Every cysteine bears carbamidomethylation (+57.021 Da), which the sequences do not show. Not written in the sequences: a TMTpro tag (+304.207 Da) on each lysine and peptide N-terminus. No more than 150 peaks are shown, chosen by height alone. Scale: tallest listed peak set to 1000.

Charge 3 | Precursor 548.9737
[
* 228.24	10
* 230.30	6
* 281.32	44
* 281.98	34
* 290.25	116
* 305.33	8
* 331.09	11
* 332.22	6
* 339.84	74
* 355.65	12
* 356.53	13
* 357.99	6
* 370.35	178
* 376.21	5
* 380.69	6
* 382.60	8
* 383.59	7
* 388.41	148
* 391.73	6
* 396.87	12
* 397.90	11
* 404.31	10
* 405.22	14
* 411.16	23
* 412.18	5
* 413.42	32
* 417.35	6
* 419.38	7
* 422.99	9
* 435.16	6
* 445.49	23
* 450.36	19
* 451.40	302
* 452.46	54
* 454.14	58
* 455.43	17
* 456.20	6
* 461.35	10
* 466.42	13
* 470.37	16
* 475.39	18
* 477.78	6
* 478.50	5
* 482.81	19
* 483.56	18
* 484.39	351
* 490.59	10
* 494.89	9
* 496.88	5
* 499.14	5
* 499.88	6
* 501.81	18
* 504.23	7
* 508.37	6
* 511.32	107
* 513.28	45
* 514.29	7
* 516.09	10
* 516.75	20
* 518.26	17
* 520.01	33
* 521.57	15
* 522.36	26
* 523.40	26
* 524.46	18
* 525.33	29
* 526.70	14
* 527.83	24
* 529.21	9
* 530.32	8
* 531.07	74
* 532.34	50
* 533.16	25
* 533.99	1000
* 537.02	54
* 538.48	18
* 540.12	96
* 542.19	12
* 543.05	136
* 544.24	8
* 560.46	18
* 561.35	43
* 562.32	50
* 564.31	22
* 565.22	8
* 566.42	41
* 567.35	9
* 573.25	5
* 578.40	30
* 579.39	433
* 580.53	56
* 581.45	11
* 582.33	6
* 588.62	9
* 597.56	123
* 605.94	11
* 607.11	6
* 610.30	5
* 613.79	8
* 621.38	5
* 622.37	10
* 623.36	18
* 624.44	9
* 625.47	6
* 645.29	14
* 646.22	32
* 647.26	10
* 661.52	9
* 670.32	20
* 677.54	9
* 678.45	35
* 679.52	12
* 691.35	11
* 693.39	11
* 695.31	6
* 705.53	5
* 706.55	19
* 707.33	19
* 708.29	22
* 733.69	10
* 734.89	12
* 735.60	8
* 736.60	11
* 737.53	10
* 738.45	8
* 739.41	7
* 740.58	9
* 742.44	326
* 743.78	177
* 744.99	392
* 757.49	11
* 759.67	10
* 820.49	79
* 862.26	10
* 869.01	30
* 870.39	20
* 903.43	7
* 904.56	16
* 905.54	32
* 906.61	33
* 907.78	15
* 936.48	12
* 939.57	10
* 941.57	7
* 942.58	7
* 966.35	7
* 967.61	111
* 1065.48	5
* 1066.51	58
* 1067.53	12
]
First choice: EEQEFVQK - 99%
Modified residues: only the fixed ones
Mass error: -1.4 ppm
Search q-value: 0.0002
Protein: Isoform 2 of STE20-like serine/threonine-protein kinase (SLK, Q9H2G2-2)
Residues: 928-935
Interpreted peaks:
  451.40 y1
  579.39 y2
  290.25 y2(2+)
  678.45 y3
  339.84 y3(2+)
  413.42 y4(2+)
  820.49 b4
  967.61 b5
  484.39 b5(2+)
  1066.51 b6
  533.99 b6(2+)
  597.56 y7-H2O(2+)
  543.05 parent-H2O(3+)
  452.46 y1 13C
  580.53 y2 13C
  679.52 y3 13C
  1067.53 b6 13C

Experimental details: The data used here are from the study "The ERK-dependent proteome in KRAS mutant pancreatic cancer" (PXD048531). The sample was sourced from Homo sapiens. Conditions of this sample: material: cultured cells; health: pancreatic ductal adenocarcinoma (KRAS mutant); extract: total peptides (global proteome); multiplexed conditions: SCH772984 1 uM vs vehicle (DMSO), 1 h and 24 h; fraction: 8. Digestion enzyme: trypsin. Fragmentation was carried out by CID, with Orbitrap Fusion Lumos as the instrument. Low-resolution MS/MS; allow 0.5 m/z on fragment masses.